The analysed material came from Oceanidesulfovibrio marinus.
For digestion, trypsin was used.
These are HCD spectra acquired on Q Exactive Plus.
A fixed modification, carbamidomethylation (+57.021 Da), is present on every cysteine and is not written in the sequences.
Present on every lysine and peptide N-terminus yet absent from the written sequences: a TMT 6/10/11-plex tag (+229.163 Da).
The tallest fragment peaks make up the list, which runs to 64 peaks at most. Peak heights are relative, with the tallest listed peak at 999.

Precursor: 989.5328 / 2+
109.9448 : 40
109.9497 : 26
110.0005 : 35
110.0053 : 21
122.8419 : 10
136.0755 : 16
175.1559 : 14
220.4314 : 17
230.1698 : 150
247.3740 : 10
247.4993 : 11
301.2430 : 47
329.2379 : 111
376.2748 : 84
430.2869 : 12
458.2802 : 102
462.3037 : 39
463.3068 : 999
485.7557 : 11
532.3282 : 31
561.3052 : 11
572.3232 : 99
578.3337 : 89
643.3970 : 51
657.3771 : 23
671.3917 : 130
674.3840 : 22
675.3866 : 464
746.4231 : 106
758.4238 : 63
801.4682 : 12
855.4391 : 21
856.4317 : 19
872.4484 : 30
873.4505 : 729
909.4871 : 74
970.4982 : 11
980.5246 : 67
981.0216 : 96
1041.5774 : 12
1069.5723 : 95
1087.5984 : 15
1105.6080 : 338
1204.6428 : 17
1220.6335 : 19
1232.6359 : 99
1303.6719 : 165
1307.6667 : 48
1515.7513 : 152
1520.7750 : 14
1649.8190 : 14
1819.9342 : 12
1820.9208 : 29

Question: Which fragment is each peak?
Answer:
| m/z | ion |
|---|---|
| 376.2748 | y1 |
| 463.3068 | y2 |
| 578.3337 | y3 |
| 675.3866 | y4 |
| 746.4231 | y5 |
| 909.4871 | y6 |
| 1105.6080 | y8 |
| 1220.6335 | y9 |
| 1307.6667 | y10 |
| 1520.7750 | y12 |
| 1649.8190 | y13 |
| 329.2379 | b1 |
| 458.2802 | b2 |
| 572.3232 | b3 |
| 671.3917 | b4 |
| 758.4238 | b5 |
| 873.4505 | b6 |
| 970.4982 | b7 |
| 1069.5723 | b8 |
| 1232.6359 | b9 |
| 1303.6719 | b10 |
| 1515.7513 | b12 |
| 561.3052 | y3-NH3 |
| 657.3771 | y4-H2O |
| 1087.5984 | y8-H2O |
| 855.4391 | b6-H2O |
| 856.4317 | b6-NH3 |
| 301.2430 | a1 |
| 430.2869 | a2 |
| 643.3970 | a4 |
| 1041.5774 | a8 |
| 1204.6428 | a9 |
| 980.5246 | precursor-H2O^2+ |
| 981.0216 | precursor-NH3^2+ |
| 136.0755 | immonium Y |
| 230.1698 | tag ion |

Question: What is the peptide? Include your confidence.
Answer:
1) VENVSDPVYAPN(+0.98)SK: 99%